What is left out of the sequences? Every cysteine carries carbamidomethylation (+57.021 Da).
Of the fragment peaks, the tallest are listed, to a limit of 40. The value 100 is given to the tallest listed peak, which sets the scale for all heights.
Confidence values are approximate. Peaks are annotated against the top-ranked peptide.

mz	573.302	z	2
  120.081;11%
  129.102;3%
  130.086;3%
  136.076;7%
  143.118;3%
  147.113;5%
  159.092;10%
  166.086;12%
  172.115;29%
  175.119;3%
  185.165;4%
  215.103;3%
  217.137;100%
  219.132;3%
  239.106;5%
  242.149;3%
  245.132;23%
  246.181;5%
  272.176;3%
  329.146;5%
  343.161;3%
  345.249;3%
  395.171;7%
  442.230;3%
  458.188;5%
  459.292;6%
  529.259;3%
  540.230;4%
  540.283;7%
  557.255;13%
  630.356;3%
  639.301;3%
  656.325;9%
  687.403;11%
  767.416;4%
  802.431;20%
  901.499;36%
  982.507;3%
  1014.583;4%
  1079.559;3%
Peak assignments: y1 166.086 | b2 242.149 | F immonium 120.081
Peptide call: QLLAPGNSAGAF
Certainty: 0.25
Other possibilities: QWVDQSGVVK, probability 0.05; something unlisted, probability 0.70
Another sequence also explains some of the peaks.

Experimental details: The sample was prepared from Homo sapiens. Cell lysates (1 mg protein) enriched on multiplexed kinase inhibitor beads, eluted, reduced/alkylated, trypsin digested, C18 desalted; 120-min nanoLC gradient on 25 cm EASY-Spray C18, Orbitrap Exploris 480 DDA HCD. Sample conditions: strain: SMS-CTR; material: rhabdomyosarcoma cell line; genotype: HRAS Q61K mutant; extract: multiplexed kinase inhibitor bead enrichment. Protease for the digest: trypsin. The fragmentation method was HCD.